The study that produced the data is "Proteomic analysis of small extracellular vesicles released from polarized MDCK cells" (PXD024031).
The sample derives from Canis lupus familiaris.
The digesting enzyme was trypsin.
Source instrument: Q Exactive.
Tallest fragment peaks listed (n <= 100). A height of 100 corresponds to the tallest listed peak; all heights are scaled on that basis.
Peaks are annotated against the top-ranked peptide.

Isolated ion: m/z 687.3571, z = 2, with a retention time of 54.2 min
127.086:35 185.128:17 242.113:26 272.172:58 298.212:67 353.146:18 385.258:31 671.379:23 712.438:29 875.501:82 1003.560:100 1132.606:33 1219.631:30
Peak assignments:
* 127.086 = a2
* 242.113 = b3
* 272.172 = y2
* 353.146 = b4-H2O
* 385.258 = y3
* 712.438 = y6
* 875.501 = y7
* 1003.560 = y9
* 1132.606 = y10
* 1219.631 = y11
Assignment: GPSEGAYDVILPR
Confidence: confident, 99%
Calculated mass: 1372.6987 Da; Precursor mass error: +0.7 ppm; Matched intensity: 81%; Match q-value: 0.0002; Residues whose order the peaks leave open: G1-P2, G5-A6, D8-I10, P12-R13